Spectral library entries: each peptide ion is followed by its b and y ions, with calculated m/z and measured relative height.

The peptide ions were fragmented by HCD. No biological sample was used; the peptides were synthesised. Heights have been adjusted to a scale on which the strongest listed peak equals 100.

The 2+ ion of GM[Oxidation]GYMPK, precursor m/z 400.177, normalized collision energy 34
147.113 [22] [y1]
205.064 [6] [b2]
244.166 [100] [y2]
262.086 [3] [b3]
375.206 [9] [y3]
538.269 [1] [y4]
595.291 [11] [y5]

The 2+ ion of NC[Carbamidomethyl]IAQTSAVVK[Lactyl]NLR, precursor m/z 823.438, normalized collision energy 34
175.119 [100] [y1]
288.203 [10] [y2]
402.246 [9] [y3]
602.362 [39] [y4]
701.430 [17] [y5]
871.536 [14] [y7]
958.568 [19] [y8]
1059.616 [37] [y9]
1187.674 [21] [y10]
1258.711 [33] [y11]

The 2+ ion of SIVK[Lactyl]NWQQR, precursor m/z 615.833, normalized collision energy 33
175.119 [20] [y1]
201.123 [56] [b2]
300.192 [21] [b3]
303.178 [17] [y2]
431.236 [19] [y3]
466.241 [9] [y6++]
500.308 [3] [b4]
515.775 [4] [y7++]
572.317 [2] [y8++]
617.315 [34] [y4]
731.358 [100] [y5]
931.474 [93] [y6]
1030.543 [92] [y7]

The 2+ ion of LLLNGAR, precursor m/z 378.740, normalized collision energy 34
175.119 [100] [y1]
227.175 [21] [b2]
303.178 [12] [y3]
417.220 [36] [y4]
530.305 [93] [y5]
643.389 [27] [y6]

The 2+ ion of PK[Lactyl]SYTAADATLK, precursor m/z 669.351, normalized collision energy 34
147.113 [26] [y1]
260.197 [19] [y2]
298.176 [63] [b2]
361.245 [15] [y3]
385.208 [28] [b3]
396.200 [5] [b7++]
432.282 [29] [y4]
489.232 [3] [b9++]
547.309 [10] [y5]
548.271 [8] [b4]
618.346 [14] [y6]
620.825 [5] [y11++]
649.319 [7] [b5]
689.383 [18] [y7]
720.356 [11] [b6]
790.430 [32] [y8]
906.420 [15] [b8]
953.494 [30] [y9]
977.457 [3] [b9]
1040.526 [100] [y10]
1078.505 [4] [b10]
1240.642 [28] [y11]